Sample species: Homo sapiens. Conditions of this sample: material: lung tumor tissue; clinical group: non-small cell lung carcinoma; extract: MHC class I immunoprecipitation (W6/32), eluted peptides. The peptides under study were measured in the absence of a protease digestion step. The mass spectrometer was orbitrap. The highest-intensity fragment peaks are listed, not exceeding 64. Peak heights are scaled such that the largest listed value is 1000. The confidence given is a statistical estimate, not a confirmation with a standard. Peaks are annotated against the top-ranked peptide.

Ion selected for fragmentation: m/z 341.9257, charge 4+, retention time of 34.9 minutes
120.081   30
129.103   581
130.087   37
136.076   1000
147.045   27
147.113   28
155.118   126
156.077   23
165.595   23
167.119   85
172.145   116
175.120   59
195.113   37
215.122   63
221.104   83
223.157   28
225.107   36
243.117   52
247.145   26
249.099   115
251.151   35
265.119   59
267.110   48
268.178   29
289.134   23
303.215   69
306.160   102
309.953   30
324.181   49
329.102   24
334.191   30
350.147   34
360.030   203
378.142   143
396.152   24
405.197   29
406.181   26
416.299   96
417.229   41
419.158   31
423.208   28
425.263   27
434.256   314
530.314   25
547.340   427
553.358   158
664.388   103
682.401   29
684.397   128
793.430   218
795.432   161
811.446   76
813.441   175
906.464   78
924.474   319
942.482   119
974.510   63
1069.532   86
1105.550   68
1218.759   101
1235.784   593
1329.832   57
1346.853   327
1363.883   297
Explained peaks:
136.076	imm(Y)
243.117	b2-NH3
289.134	y2-NH3
306.160	y2
334.191	y5-NH3 2+
378.142	EEH-H2O internal
396.152	EEH internal
405.197	b3-H2O
406.181	b3-NH3
417.229	y3-NH3
423.208	b3
434.256	y3
530.314	y4-NH3
547.340	y4
684.397	y5
795.432	y6-H2O
813.441	y6
924.474	y7-H2O
942.482	y7
1105.550	y8
Peptide call: KMYEEHLKRM
Reliability: very strong, 99%
Chemical formula: C59H97N17O16S2 | Matched intensity: 42% | Protein: Enhancer of rudimentary homolog (ERH, P84090) | Protein positions: 34-43 | Measured neutral mass: 1363.674 Da